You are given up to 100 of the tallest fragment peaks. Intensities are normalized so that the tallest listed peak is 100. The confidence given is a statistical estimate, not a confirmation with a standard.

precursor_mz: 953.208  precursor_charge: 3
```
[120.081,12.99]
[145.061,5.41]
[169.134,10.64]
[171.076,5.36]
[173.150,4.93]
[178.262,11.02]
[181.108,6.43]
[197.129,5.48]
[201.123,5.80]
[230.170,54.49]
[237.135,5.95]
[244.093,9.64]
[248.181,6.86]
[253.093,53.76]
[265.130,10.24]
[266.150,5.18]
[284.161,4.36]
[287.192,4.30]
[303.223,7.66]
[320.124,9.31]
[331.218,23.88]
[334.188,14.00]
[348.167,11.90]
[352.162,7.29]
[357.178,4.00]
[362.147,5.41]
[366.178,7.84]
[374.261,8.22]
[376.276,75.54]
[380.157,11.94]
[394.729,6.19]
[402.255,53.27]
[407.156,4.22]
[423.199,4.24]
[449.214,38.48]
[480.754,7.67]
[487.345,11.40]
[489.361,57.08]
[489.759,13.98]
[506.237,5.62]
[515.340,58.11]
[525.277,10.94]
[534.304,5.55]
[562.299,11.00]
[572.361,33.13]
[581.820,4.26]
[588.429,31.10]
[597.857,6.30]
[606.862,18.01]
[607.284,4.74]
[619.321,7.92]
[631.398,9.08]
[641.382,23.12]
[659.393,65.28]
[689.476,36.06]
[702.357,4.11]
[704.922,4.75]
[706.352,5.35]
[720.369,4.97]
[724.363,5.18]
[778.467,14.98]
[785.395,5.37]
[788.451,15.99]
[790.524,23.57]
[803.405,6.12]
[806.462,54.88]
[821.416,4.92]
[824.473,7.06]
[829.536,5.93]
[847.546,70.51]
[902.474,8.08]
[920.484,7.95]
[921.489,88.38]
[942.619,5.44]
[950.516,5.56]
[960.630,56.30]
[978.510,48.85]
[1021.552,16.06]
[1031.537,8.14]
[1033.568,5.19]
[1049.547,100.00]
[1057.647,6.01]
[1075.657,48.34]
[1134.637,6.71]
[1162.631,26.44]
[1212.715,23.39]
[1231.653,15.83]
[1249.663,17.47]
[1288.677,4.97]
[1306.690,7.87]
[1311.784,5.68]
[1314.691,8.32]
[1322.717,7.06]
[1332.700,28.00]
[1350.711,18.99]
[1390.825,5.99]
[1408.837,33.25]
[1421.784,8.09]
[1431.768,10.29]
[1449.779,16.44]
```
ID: [TMT6plex]-TAIGSFN[Deamidated]GALSTVPVHDLGTTVIK[TMT6plex] - 99%
PTMs: a TMT 6/10/11-plex tag on the N-terminus, deamidation on N7 and a TMT 6/10/11-plex tag on K24
Backbone bonds with an ion: 23 of 23
Measured neutral mass: 2856.602 Da
Matched peaks:
376.276  y_1+
489.361  y_2+
588.429  y_3+
689.476  y_4+
790.524  y_5+
847.546  y_6+
960.630  y_7+
1075.657  y_8+
1212.715  y_9+
606.862  y_9++
1311.784  y_10+
1408.837  y_11+
704.922  y_11++
331.218  b_1+
402.255  b_2+
515.340  b_3+
572.361  b_4+
659.393  b_5+
806.462  b_6+
921.489  b_7+
978.510  b_8+
1049.547  b_9+
1162.631  b_10+
1249.663  b_11+
1350.711  b_12+
1449.779  b_13+
829.536  y_6-H2O+
942.619  y_7-H2O+
1057.647  y_8-H2O+
597.857  y_9-H2O++
1390.825  y_11-H2O+
1134.637  y_20-H2O++
641.382  b_5-H2O+
788.451  b_6-H2O+
1031.537  b_9-H2O+
1231.653  b_11-H2O+
1332.700  b_12-H2O+
1431.768  b_13-H2O+
303.223  a_1+
374.261  a_2+
487.345  a_3+
631.398  a_5+
778.467  a_6+
950.516  a_8+
1021.552  a_9+
1322.717  a_12+
1421.784  a_13+
145.061  internal-GS
169.134  internal-VP-CO
197.129  internal-VP
201.123  internal-LS
237.135  internal-VH
244.093  internal-N[Deamidated]GA
253.093  internal-HD
320.124  internal-FN[Deamidated]G
334.188  internal-PVH
352.162  internal-VHD
357.178  internal-N[Deamidated]GAL
366.178  internal-HDL
407.156  internal-GSFN[Deamidated]
423.199  internal-HDLG
449.214  internal-PVHD
562.299  internal-PVHDL
619.321  internal-PVHDLG
120.081  F immonium
230.170  intact tag

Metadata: Sample source (organism): Cricetulus griseus. Experimental condition: tmt channels: CHO-K1-IgG cells, CHL-YN-IgG cells, lung tissue (triplicates); fraction: 12. Protein digestion was performed with trypsin. Which instrument and fragmentation? Orbitrap Fusion Lumos and HCD.